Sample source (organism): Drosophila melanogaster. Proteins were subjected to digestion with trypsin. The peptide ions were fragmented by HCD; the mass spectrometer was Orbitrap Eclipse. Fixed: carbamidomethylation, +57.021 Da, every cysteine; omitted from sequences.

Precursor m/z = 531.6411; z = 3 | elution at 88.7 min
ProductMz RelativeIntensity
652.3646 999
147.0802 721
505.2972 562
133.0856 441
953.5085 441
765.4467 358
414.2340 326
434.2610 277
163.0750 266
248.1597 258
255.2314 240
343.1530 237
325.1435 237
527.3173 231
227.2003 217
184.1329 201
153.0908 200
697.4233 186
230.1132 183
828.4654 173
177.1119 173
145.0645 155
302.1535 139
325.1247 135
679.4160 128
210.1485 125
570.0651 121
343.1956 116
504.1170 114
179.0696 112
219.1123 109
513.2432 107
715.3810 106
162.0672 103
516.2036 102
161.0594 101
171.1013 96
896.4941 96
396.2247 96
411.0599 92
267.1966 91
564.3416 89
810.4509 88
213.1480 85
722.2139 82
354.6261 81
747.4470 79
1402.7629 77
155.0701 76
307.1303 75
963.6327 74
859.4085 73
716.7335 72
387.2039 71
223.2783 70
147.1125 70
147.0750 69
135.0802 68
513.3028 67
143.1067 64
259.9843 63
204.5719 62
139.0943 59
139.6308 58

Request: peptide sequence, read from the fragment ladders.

In neutral form, the 3+ precursor at m/z 531.6411 has a mass of 1591.901 Da.

y series from the C-terminal end, starting value H2O + H+ (19.018):
y1 147.1125: +128.0947 = K
y2 248.1597: +101.0472 = T
y4 434.2610: +186.1013 = a gap consistent with S + V
y5 505.2972: +71.0362 = A
y6 652.3646: +147.0674 = F
y7 765.4467: +113.0821 = L/I
y8 896.4941: +131.0474 = M
y9 953.5085: +57.0144 = G
The gap from the last y ion to the whole peptide (MH+) is 639.40, which corresponds to an unresolved gap

b ladder, starting at 1.007 for a proton, read from the N-terminus:
b ion 414.2340: +413.2267 = an unresolved gap
b ion 527.3173: +113.0833 = L/I
b ion 697.4233: +170.1060 = a gap consistent with A + V, or G + L/I
b ion 828.4654: +131.0421 = M

Across the two ladders, b 527.3173 to the complement of y 953.5085: 113.09 = L/I

Result: <gap 413.2267>LLGMLFA<gap 186.1013>TK, incomplete where a mass is shown. L is written for L/I.

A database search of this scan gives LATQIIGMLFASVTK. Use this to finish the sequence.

413.2267: LATQ, 413.227 by calculation
186.1013: SV, 186.100 by calculation
Calculated mass 1591.901 Da; observed 1591.901 Da.

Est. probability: 99%
Fragment matches: y6 = 652.3646 | y5 = 505.2972 | y9 = 953.5085 | y7 = 765.4467 | b4 = 414.2340 | y4 = 434.2610 | y2 = 248.1597 | b5 = 527.3173 | b7 = 697.4233 | internal TQ = 230.1132 | b8 = 828.4654 | internal IGM = 302.1535 | b7-18 = 679.4160 | internal TQI = 343.1956 | internal FA = 219.1123 | y8 = 896.4941 | b4-18 = 396.2247 | b8-18 = 810.4509 | y1 = 147.1125